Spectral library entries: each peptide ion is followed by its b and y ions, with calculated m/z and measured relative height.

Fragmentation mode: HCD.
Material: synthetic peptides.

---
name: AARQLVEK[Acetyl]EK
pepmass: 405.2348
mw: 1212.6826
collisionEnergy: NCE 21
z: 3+
peak_list:
  - mz: 143.081
    RelativeIntensity: 0.020
    ann: "b2"
  - mz: 147.113
    RelativeIntensity: 0.020
    ann: "y1"
  - mz: 214.124
    RelativeIntensity: 0.020
    ann: "b4²⁺"
  - mz: 270.666
    RelativeIntensity: 0.160
    ann: "b5²⁺"
  - mz: 276.155
    RelativeIntensity: 0.050
    ann: "y2"
  - mz: 288.155
    RelativeIntensity: 0.020
    ann: "y4²⁺"
  - mz: 299.183
    RelativeIntensity: 0.030
    ann: "b3"
  - mz: 320.200
    RelativeIntensity: 0.080
    ann: "b6²⁺"
  - mz: 337.690
    RelativeIntensity: 0.050
    ann: "y5²⁺"
  - mz: 394.232
    RelativeIntensity: 0.010
    ann: "y6²⁺"
  - mz: 427.241
    RelativeIntensity: 0.130
    ann: "b4"
  - mz: 446.261
    RelativeIntensity: 0.170
    ann: "y3"
  - mz: 536.311
    RelativeIntensity: 0.150
    ann: "y8²⁺"
  - mz: 540.325
    RelativeIntensity: 0.640
    ann: "b5"
  - mz: 571.830
    RelativeIntensity: 0.170
    ann: "y9²⁺"
  - mz: 575.304
    RelativeIntensity: 1.000
    ann: "y4"
  - mz: 639.394
    RelativeIntensity: 0.080
    ann: "b6"
  - mz: 674.372
    RelativeIntensity: 0.260
    ann: "y5"
  - mz: 787.456
    RelativeIntensity: 0.010
    ann: "y6"

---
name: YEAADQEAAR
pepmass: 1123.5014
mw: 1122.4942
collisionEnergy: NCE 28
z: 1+
peak_list:
  - mz: 175.119
    RelativeIntensity: 0.200
    ann: "y1"
  - mz: 246.156
    RelativeIntensity: 0.030
    ann: "y2"
  - mz: 293.113
    RelativeIntensity: 0.030
    ann: "b2"
  - mz: 317.193
    RelativeIntensity: 0.190
    ann: "y3"
  - mz: 364.150
    RelativeIntensity: 0.030
    ann: "b3"
  - mz: 435.187
    RelativeIntensity: 0.010
    ann: "b4"
  - mz: 446.236
    RelativeIntensity: 0.040
    ann: "y4"
  - mz: 550.214
    RelativeIntensity: 0.020
    ann: "b5"
  - mz: 574.294
    RelativeIntensity: 1.000
    ann: "y5"
  - mz: 678.273
    RelativeIntensity: 0.030
    ann: "b6"
  - mz: 689.321
    RelativeIntensity: 0.040
    ann: "y6"
  - mz: 760.358
    RelativeIntensity: 0.020
    ann: "y7"
  - mz: 807.316
    RelativeIntensity: 0.050
    ann: "b7"
  - mz: 831.396
    RelativeIntensity: 0.310
    ann: "y8"
  - mz: 878.353
    RelativeIntensity: 0.050
    ann: "b8"
  - mz: 949.390
    RelativeIntensity: 0.020
    ann: "b9"
  - mz: 960.438
    RelativeIntensity: 0.010
    ann: "y9"

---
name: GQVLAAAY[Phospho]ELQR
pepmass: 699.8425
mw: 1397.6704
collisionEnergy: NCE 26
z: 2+
peak_list:
  - mz: 175.119
    RelativeIntensity: 0.100
    ann: "y1"
  - mz: 186.087
    RelativeIntensity: 0.540
    ann: "b2"
  - mz: 285.156
    RelativeIntensity: 0.630
    ann: "b3"
  - mz: 303.178
    RelativeIntensity: 0.080
    ann: "y2"
  - mz: 398.240
    RelativeIntensity: 0.160
    ann: "b4"
  - mz: 416.262
    RelativeIntensity: 0.040
    ann: "y3"
  - mz: 465.708
    RelativeIntensity: 0.050
    ann: "y7²⁺"
  - mz: 469.277
    RelativeIntensity: 0.170
    ann: "b5"
  - mz: 501.226
    RelativeIntensity: 0.040
    ann: "y8²⁺"
  - mz: 540.314
    RelativeIntensity: 0.100
    ann: "b6"
  - mz: 545.304
    RelativeIntensity: 0.060
    ann: "y4"
  - mz: 557.768
    RelativeIntensity: 0.080
    ann: "y9²⁺"
  - mz: 607.302
    RelativeIntensity: 0.050
    ann: "y10²⁺"
  - mz: 611.351
    RelativeIntensity: 0.050
    ann: "b7"
  - mz: 788.334
    RelativeIntensity: 0.310
    ann: "y5"
  - mz: 854.381
    RelativeIntensity: 0.010
    ann: "b8"
  - mz: 859.371
    RelativeIntensity: 0.500
    ann: "y6"
  - mz: 930.408
    RelativeIntensity: 0.970
    ann: "y7"
  - mz: 983.423
    RelativeIntensity: 0.030
    ann: "b9"
  - mz: 1001.445
    RelativeIntensity: 1.000
    ann: "y8"
  - mz: 1096.507
    RelativeIntensity: 0.020
    ann: "b10"
  - mz: 1114.529
    RelativeIntensity: 0.520
    ann: "y9"
  - mz: 1213.598
    RelativeIntensity: 0.120
    ann: "y10"
  - mz: 1224.566
    RelativeIntensity: 0.010
    ann: "b11"